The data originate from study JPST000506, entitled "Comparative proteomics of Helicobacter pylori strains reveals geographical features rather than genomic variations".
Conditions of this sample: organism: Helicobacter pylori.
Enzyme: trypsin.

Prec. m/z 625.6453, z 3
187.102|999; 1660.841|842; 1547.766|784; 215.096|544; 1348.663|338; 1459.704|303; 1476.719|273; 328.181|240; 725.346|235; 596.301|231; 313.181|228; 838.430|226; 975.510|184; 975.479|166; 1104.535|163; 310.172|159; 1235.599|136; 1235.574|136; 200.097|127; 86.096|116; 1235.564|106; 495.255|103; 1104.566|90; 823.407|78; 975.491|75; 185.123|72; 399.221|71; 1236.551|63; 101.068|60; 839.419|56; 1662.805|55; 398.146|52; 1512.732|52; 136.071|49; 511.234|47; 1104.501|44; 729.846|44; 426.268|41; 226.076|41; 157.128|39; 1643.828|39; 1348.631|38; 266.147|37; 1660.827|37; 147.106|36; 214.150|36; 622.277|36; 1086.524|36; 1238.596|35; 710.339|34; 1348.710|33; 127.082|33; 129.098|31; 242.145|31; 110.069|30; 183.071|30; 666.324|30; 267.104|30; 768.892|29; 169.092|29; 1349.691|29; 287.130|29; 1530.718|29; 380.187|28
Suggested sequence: DVLAQLMEHLETGQYK
Certainty: very high
Precursor error: -5.5 ppm
Intensity explained: 60%
Backbone bonds with an ion: 12 of 15
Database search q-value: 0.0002
Neutral mass: 1873.914 Da
Order taken from the database: D1-V2, G13-Q14, Y15-K16
Fragment ions: immonium L/I 86.10, immonium Q 101.07, immonium H 110.07, EH internal 267.10, TGQ internal 287.13, y2 310.17, LAQ internal 313.18, b3 328.18, EHL internal 380.19, MEH internal 398.15, b4 399.22, LAQL internal 426.27, y4 495.26, LMEH internal 511.23, y5 596.30, y11-NH3++ 666.32, b13-H2O++ 710.34, y6 725.35, y12-H2O++ 729.85, y7 838.43, y8 975.49, y9-H2O 1086.52, y9 1104.54, y10 1235.57, y11 1348.66, y12-NH3 1459.70, y12 1476.72, y13-NH3 1530.72, y13 1547.77, y14-NH3 1643.83, y14 1660.84